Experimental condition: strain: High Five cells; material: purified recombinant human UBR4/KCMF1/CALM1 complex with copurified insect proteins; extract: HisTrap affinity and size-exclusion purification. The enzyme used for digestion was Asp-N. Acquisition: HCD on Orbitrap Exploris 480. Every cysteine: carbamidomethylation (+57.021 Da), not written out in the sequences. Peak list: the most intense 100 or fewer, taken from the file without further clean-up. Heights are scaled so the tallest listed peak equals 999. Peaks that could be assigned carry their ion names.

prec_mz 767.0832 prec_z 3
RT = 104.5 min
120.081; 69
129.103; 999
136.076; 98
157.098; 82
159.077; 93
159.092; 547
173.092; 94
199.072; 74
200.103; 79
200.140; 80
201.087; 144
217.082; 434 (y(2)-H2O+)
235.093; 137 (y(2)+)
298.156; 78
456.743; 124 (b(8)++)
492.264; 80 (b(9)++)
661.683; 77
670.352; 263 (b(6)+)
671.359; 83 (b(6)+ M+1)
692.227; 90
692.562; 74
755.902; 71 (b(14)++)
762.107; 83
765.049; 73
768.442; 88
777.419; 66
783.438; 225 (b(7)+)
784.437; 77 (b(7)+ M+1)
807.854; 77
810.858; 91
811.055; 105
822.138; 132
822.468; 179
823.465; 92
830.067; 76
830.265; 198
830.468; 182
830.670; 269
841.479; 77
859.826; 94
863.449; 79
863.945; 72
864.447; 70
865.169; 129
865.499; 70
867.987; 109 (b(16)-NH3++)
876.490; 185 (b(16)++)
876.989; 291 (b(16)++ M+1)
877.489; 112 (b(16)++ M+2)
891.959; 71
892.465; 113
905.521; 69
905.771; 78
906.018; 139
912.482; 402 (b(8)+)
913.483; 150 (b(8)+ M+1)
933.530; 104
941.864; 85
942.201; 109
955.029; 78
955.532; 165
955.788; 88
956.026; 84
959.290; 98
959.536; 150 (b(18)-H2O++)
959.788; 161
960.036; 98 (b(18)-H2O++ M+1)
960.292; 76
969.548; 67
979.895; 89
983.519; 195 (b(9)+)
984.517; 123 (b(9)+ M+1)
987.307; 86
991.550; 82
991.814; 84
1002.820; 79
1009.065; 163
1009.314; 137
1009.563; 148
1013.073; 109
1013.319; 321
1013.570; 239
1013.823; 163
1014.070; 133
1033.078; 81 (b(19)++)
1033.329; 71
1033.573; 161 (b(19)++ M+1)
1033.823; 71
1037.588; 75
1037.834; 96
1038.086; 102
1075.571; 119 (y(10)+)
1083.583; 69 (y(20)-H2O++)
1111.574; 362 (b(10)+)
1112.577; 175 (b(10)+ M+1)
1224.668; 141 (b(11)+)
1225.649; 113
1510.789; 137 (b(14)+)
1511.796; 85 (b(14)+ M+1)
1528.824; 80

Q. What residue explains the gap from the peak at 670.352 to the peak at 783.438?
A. The difference is 113.086, which corresponds to leucine or isoleucine (L/I), residue mass 113.084.

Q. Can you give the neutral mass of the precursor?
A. It comes to 2298.228 Da, via (m/z − 1.00728) × 3.

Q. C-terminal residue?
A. That is serine (S).

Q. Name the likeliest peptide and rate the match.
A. DDRVAILEAQLSQAKLIAEES
How sure: 90%
Not ruled out: nothing close

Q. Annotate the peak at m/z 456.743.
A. You are looking at b(8)++ at m/z 456.743, which corresponds to the first 8 residues (DDRVAILE), charge 2+.